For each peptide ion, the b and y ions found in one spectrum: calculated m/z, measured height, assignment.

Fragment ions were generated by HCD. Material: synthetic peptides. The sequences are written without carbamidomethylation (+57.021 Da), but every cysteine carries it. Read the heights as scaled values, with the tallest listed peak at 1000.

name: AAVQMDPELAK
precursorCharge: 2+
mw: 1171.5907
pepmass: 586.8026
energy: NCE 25
masses: [143.081, 147.113, 218.150, 242.150, 331.234, 336.682, 370.208, 466.231, 501.249, 515.766, 551.284, 557.329, 616.276, 672.356, 803.397, 931.455, 955.455, 1026.492, 1030.524]
heights: [170, 60, 80, 300, 40, 10, 160, 410, 100, 710, 80, 460, 60, 410, 1000, 720, 40, 40, 140]
ann: ["b2", "y1", "y2", "b3", "y3", "y6 2+", "b4", "y8 2+", "b5", "y9 2+", "y10 2+", "y5", "b6", "y6", "y7", "y8", "b9", "b10", "y9"]

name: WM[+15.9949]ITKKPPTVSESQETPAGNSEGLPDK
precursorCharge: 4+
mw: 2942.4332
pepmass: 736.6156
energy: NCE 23
masses: [359.193, 542.767, 586.963, 593.291, 620.645, 745.373, 751.390, 815.419, 879.940, 916.437, 930.464, 987.474, 1084.527]
heights: [250, 1000, 83, 83, 167, 83, 83, 250, 500, 167, 500, 83, 583]
ann: ["y3", "y11 2+", "b15 3+", "y12 2+", "b16 3+", "y7", "b13 2+", "b14 2+", "b15 2+", "y9", "b16 2+", "y10", "y11"]

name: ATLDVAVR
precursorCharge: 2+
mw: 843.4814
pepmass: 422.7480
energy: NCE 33
masses: [173.092, 175.119, 274.187, 345.224, 401.203, 444.293, 559.320, 672.404, 773.452]
heights: [210, 390, 40, 240, 20, 650, 1000, 690, 70]
ann: ["b2", "y1", "y2", "y3", "b4", "y4", "y5", "y6", "y7"]

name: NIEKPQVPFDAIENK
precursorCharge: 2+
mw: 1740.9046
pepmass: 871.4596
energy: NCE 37
masses: [147.113, 228.134, 261.156, 357.177, 390.198, 485.272, 503.282, 574.320, 582.325, 689.346, 710.383, 809.452, 933.468, 1032.536, 1239.637, 1257.647, 1385.742]
heights: [250, 1000, 559, 397, 265, 44, 147, 235, 147, 147, 59, 191, 956, 221, 103, 500, 74]
ann: ["y1", "b2", "y2", "b3", "y3", "b4", "y4", "y5", "b5", "y6", "b6", "b7", "y8", "y9", "b11", "y11", "y12"]

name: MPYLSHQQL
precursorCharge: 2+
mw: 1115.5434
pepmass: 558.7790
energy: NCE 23
masses: [132.102, 229.101, 260.160, 388.219, 392.164, 429.202, 444.732, 493.259, 505.248, 525.278, 592.280, 612.310, 725.394, 729.339, 857.397, 888.457, 985.510]
heights: [20, 90, 70, 50, 120, 50, 110, 1000, 70, 40, 10, 170, 130, 70, 130, 280, 380]
ann: ["y1", "b2", "y2", "y3", "b3", "b7 2+", "y7 2+", "y8 2+", "b4", "y4", "b5", "y5", "y6", "b6", "b7", "y7", "y8"]

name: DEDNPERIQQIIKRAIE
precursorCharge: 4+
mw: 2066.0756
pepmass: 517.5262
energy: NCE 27
masses: [148.060, 245.077, 360.104, 456.621, 531.986, 549.835, 570.000, 608.343, 616.378, 651.357, 729.462, 797.475]
heights: [20, 130, 20, 10, 330, 10, 200, 1000, 10, 80, 10, 40]
ann: ["y1", "b2", "b3", "y11 3+", "y13 3+", "y9 2+", "y14 3+", "y15 3+", "y5", "y16 3+", "y6", "y13 2+"]